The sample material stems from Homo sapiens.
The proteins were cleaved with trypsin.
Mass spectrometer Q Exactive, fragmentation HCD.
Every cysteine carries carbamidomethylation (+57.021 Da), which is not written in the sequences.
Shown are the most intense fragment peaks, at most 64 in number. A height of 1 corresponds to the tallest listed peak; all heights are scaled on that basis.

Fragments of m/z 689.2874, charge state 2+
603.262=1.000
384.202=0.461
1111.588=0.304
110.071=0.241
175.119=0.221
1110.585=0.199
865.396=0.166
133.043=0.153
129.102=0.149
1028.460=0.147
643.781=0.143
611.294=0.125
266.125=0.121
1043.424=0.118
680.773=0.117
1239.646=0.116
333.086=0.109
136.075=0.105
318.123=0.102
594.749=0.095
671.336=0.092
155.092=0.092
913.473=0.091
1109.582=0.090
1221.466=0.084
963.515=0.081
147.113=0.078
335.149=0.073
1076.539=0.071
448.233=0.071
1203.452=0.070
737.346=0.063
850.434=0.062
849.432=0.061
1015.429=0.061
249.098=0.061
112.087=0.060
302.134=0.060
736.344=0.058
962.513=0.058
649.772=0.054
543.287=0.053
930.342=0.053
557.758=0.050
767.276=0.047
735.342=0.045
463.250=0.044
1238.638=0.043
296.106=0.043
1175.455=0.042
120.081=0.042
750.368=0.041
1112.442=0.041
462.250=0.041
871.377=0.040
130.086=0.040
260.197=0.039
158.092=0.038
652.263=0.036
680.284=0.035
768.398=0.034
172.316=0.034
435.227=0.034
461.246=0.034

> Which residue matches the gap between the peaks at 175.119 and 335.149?
Subtraction gives 160.030, which matches the residue mass of cysteine (C) with carbamidomethylation (160.031).

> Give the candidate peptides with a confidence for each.
GDCYDRYLCR
ID confidence: high, 99%

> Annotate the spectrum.
112.087 is imm(R-17), 133.043 is imm(C(cam)), 136.075 is imm(Y), 158.092 is y_1-17, 175.119 is y_1, 318.123 is y_2-17, 333.086 is b_3, 335.149 is y_2, 384.202 is y_5(2+), 448.233 is y_3, 594.749 is y_8-17(2+), 603.262 is y_8(2+), 611.294 is y_4, 652.263 is y_9-17(2+), 680.284 is parent-18(2+), 680.773 is parent-17(2+), 750.368 is y_5-17, 767.276 is b_6, 865.396 is y_6-17, 930.342 is b_7, 1015.429 is a_8, 1028.460 is y_7-17, 1043.424 is b_8, 1175.455 is a_9, 1203.452 is b_9

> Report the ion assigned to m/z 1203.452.
The ion b_9 gives the peak at m/z 1203.452; it corresponds to the first 9 residues (GDCYDRYLC), charge 1+.

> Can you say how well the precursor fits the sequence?
The calculated m/z comes out at 689.2874, for an error of +0.1 ppm.